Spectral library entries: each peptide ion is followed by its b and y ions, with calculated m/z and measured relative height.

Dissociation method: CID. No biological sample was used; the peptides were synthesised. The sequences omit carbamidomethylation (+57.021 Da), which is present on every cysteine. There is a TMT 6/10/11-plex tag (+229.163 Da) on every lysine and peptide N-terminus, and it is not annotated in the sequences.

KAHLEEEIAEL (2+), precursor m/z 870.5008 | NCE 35
519.329 → 10 "b5(2+)"
583.850 → 14 "b6(2+)"
587.428 → 3 "b1"
648.372 → 72 "b7(2+)"
658.465 → 2 "b2"
704.914 → 70 "b8(2+)"
740.432 → 71 "b9(2+)"
795.524 → 5 "b3"
804.953 → 100 "b10(2+)"
908.608 → 2 "b4"
1037.651 → 2 "b5"
1082.536 → 1 "y9"
1166.693 → 2 "b6"
1295.736 → 1 "b7"

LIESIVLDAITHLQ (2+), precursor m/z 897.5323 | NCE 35
343.254 → 6 "b1"
397.219 → 5 "y3"
456.338 → 1 "b2"
498.267 → 9 "y4"
505.287 → 2 "y9(2+)"
561.830 → 1 "y10(2+)"
585.381 → 8 "b3"
605.346 → 3 "y11(2+)"
611.351 → 7 "y5"
669.867 → 4 "y12(2+)"
672.413 → 5 "b4"
682.388 → 23 "y6"
726.409 → 5 "y13(2+)"
767.956 → 52 "b12(2+)"
785.497 → 26 "b5"
797.415 → 21 "y7"
824.498 → 100 "b13(2+)"
884.565 → 17 "b6"
910.499 → 4 "y8"
997.649 → 32 "b7"
1009.568 → 5 "y9"
1112.676 → 38 "b8"
1122.652 → 3 "y10"
1183.714 → 12 "b9"
1209.684 → 2 "y11"
1296.798 → 18 "b10"
1338.726 → 4 "y12"
1397.845 → 14 "b11"
1451.810 → 3 "y13"
1534.904 → 2 "b12"
1647.988 → 2 "b13"

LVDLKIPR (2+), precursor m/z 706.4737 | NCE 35
272.172 → 6 "y2"
343.254 → 16 "b1"
385.256 → 3 "y3"
428.303 → 39 "y5(2+)"
442.323 → 10 "b2"
485.816 → 3 "y6(2+)"
514.349 → 9 "b5(2+)"
535.350 → 2 "y7(2+)"
557.350 → 100 "b3"
570.891 → 20 "b6(2+)"
619.418 → 7 "b7(2+)"
670.434 → 4 "b4"
742.514 → 6 "y4"
855.598 → 97 "y5"
970.625 → 16 "y6"
1027.692 → 9 "b5"
1069.693 → 21 "y7"
1140.776 → 11 "b6"
1237.828 → 6 "b7"

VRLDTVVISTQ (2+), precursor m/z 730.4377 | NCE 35
248.124 → 12 "y2"
329.239 → 3 "b1"
335.156 → 10 "y3"
407.753 → 4 "b5(2+)"
448.240 → 10 "y4"
457.287 → 18 "b6(2+)"
485.340 → 10 "b2"
506.821 → 86 "b7(2+)"
547.309 → 7 "y5"
563.363 → 100 "b8(2+)"
566.322 → 2 "y10(2+)"
598.424 → 63 "b3"
606.879 → 47 "b9(2+)"
646.377 → 31 "y6"
657.403 → 31 "b10(2+)"
713.451 → 66 "b4"
747.425 → 3 "y7"
814.498 → 7 "b5"
913.567 → 27 "b6"
1012.635 → 70 "b7"
1125.719 → 81 "b8"
1131.637 → 7 "y10"
1212.751 → 25 "b9"
1313.799 → 16 "b10"

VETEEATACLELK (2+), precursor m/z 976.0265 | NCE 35
329.239 → 16 "b1"
376.276 → 35 "y1"
458.281 → 32 "b2"
489.360 → 55 "y2"
532.305 → 2 "y7(2+)"
559.329 → 18 "b3"
618.402 → 28 "y3"
632.344 → 1 "y9(2+)"
688.371 → 46 "b4"
731.486 → 27 "y4"
811.911 → 3 "y12(2+)"
817.414 → 100 "b5"
888.451 → 60 "b6"
891.517 → 54 "y5"
989.499 → 26 "b7"
1060.536 → 35 "b8"
1063.602 → 53 "y7"
1134.639 → 66 "y8"
1220.567 → 24 "b9"
1263.682 → 38 "y9"
1333.651 → 14 "b10"
1392.724 → 17 "y10"
1462.693 → 46 "b11"
1493.772 → 37 "y11"
1575.777 → 17 "b12"
1622.814 → 31 "y12"

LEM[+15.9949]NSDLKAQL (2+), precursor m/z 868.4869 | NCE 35
343.254 → 11 "b1"
472.297 → 24 "b2"
619.332 → 3 "b3"
688.456 → 11 "y4"
703.392 → 41 "b8(2+)"
733.375 → 6 "b4"
738.910 → 24 "b9(2+)"
801.540 → 100 "y5"
802.940 → 78 "b10(2+)"
820.407 → 3 "b5"
916.567 → 6 "y6"
935.434 → 53 "b6"
1003.599 → 10 "y7"
1048.518 → 5 "b7"
1117.641 → 11 "y8"
1264.677 → 12 "y9"
1393.719 → 8 "y10"

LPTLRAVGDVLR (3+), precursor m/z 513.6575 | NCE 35
175.119 → 6 "y1"
343.254 → 8 "b1"
387.271 → 36 "y3"
405.774 → 10 "b5(2+)"
441.292 → 1 "b6(2+)"
490.826 → 2 "b7(2+)"
502.298 → 1 "y4"
541.355 → 5 "b3"
559.320 → 9 "y5"
576.851 → 100 "b9(2+)"
598.859 → 17 "y11(2+)"
626.385 → 16 "b10(2+)"
654.439 → 2 "b4"
658.388 → 4 "y6"
682.927 → 30 "b11(2+)"
729.425 → 7 "y7"
810.540 → 3 "b5"

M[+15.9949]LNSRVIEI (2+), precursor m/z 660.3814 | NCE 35
530.313 → 5 "b7(2+)"
594.834 → 26 "b8(2+)"
604.333 → 16 "b3"
629.398 → 100 "y5"